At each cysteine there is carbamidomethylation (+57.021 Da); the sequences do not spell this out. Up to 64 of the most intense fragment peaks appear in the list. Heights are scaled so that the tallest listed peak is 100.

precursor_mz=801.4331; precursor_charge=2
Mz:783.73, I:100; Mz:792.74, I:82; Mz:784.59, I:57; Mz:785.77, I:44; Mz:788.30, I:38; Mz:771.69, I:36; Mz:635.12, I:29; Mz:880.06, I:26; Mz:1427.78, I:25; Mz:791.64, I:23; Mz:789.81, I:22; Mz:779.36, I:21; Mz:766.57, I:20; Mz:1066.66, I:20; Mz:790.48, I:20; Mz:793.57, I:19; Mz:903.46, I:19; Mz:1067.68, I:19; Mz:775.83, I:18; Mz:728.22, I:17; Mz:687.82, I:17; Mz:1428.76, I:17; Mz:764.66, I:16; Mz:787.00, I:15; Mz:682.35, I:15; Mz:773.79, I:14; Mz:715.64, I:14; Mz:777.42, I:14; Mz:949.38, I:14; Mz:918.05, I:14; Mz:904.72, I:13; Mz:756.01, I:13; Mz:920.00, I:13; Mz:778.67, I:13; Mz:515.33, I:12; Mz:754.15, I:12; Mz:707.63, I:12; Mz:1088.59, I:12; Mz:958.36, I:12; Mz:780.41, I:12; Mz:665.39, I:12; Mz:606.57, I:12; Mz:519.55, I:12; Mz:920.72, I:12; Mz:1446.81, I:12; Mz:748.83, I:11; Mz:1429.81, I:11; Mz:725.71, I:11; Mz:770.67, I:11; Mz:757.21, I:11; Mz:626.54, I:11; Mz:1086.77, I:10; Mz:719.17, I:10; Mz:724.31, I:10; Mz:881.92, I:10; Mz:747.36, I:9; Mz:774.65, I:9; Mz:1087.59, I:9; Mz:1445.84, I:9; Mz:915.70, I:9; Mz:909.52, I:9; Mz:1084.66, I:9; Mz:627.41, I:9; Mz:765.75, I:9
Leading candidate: FWGKYLYEIARR
Probability: 99%
Not ruled out: nothing close
Modified residues: none; Elemental formula: C78H112N20O17; Precursor error: +0.1 ppm; Bond coverage: 6 of 11; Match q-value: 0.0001; Species: Bos taurus; Order not fixed by the main ion series: F1-W2, K4-Y5, L6-Y7, I9-R11
Ions assigned:
* 792.74 = precursor-H2O²⁺
* 635.12 = y10²⁺
* 1427.78 = b11
* 903.46 = y7-NH3
* 1428.76 = b11 M+1
* 682.35 = b5
* 777.42 = b6-H2O
* 515.33 = y4
* 958.36 = b7
* 665.39 = b5-NH3
* 606.57 = y9²⁺
* 920.72 = y7

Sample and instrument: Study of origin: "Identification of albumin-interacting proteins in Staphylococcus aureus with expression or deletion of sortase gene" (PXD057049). Organism(s): Staphylococcus aureus. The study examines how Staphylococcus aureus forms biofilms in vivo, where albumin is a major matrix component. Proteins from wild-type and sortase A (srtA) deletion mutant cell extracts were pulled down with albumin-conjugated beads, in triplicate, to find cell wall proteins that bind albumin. Conditions of this sample: genotype: srtA deletion; treatment: albumin bait; extract: albumin pull-down. The peptides result from digestion with trypsin. Instrument used: LTQ Orbitrap Elite. Fragmentation used: CID. MS2 resolution: low (0.5 m/z tolerance).